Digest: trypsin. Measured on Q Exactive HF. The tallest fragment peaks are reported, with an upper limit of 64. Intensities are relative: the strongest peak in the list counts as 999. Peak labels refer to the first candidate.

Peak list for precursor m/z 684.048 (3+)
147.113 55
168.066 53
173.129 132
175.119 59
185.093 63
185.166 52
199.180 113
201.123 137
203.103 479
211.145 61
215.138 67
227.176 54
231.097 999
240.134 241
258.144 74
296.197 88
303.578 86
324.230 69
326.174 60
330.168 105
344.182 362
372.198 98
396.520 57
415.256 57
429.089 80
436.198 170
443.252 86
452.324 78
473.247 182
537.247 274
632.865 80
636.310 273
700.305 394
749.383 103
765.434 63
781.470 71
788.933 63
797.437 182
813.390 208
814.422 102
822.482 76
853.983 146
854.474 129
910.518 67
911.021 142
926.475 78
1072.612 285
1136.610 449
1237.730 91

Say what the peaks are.
y1 175.119, y4 436.198, y5 537.247, y6 700.305, y7 813.390, y8 926.475, y10 1136.610, y11²⁺ 632.865, y14²⁺ 797.437, y15²⁺ 853.983, y16²⁺ 910.518, b2 231.097, b3 344.182, b11 1237.730, y4-CH4SO 372.198, y5-CH4SO 473.247, y6-CH4SO 636.310, y10-CH4SO 1072.612, y14-CH4SO²⁺ 765.434, b3-H2O 326.174, a2 203.103, int. LS-CO 173.129, int. IL-CO 199.180, int. LS 201.123, int. PL 211.145, int. IL 227.176, int. EK-H2O 240.134, int. EK 258.144, int. PLL 324.230, int. SLE 330.168, int. EILS 443.252, int. KPLL 452.324, y16²⁺ 13C 911.021

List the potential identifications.
TEILSLEKPLLLYTGM(+15.99)GR (prob. 99%)

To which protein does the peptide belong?
NIF3-like protein 1 (NIF3L1, Q05B89), residues 235 to 252.

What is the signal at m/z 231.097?
m/z 231.097: b2, the first 2 residues (TE), charge 1+.

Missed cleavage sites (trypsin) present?
There are none.